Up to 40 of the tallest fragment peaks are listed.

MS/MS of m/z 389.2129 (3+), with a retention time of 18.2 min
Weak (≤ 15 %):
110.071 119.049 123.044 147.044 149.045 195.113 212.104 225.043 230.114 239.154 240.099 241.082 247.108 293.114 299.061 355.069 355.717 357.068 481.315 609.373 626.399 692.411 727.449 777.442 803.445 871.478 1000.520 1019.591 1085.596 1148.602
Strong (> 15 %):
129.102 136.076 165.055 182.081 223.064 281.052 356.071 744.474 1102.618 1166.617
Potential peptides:
1. KKLQQTQEY: 99%
Modified residues: none
Formula: C51H84N14O17
Calculated monoisotopic mass: 1164.6139 Da
Precursor error: +2.6 ppm
Share of listed intensity explained: 31%
Precursor neutral mass: 1164.617 Da
Residues the ladder does not order: L3-Q5, Q7-E8
Matched peaks:
129.102: b2++
136.076: immonium Y
182.081: y1
293.114: y2-H2O
355.717: b6-NH3++
481.315: b4-NH3
609.373: b5-NH3
626.399: b5
727.449: b6

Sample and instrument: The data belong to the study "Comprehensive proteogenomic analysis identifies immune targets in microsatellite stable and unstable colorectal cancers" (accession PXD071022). Material from Homo sapiens was analysed. Sample details: material: primary tumor tissue (colon); clinical group: colorectal adenocarcinoma; extract: HLA class I peptides (W6/32 immunoprecipitation). A protease was not used on the sample before the peptides were measured. Note that the instrument was Orbitrap Ascend.